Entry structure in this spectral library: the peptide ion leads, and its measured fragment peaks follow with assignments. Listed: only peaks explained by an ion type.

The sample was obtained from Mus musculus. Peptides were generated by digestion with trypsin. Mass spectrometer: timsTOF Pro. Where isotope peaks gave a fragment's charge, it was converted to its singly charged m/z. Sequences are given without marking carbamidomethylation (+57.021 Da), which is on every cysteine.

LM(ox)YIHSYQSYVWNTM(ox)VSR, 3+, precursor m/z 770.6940
301.129	2	internal WN
361.219	3	y3
424.188	3	b3
508.258	6	y4
537.276	3	b4
570.262	22	b9++
586.280	4	y9++
609.302	19	y5
646.338	5	a5
659.345	10	y6-CH4SO
674.330	6	b5
706.320	11	y6-NH3
723.343	59	y6
845.427	25	y7-CH4SO
891.412	3	y7-H2O
892.398	28	y7-NH3
909.422	100	y7
924.429	8	b7
1008.488	20	y8
1034.464	5	b8-H2O
1052.485	15	b8
1111.525	3	a9
1121.504	34	b9-H2O
1139.517	13	b9
1171.558	4	y9
1258.593	3	y10
1274.583	22	a10
1284.576	26	b10-H2O
1302.584	12	b10
1401.644	14	b11
1587.720	7	b12
2049.943	12	y16
Estimated probability: 0.99

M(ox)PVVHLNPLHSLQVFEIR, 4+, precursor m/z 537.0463
271.173	7	y2-NH3
288.201	13	y2
344.161	5	b3
400.221	12	y3-NH3
417.243	33	y3
433.255	11	internal PVVH
443.234	8	b4
452.738	11	b8++
462.243	7	internal HLNP
516.289	28	b5-CH4SO
564.312	100	y4
629.375	9	b6-CH4SO
634.368	8	y16+++
660.382	20	internal PVVHLN
663.380	43	y5
743.420	20	b7-CH4SO
774.416	10	y6-NH3
774.450	6	y13-H2O++
791.441	66	y6
840.468	13	b8-CH4SO
886.511	3	y7-H2O
904.516	5	y7
953.552	6	b9-CH4SO
974.521	5	y8-NH3
991.553	25	y8
1017.554	9	b9
1090.611	13	b10-CH4SO
1110.601	11	y9-H2O
1128.605	4	y9
Estimated probability: 0.99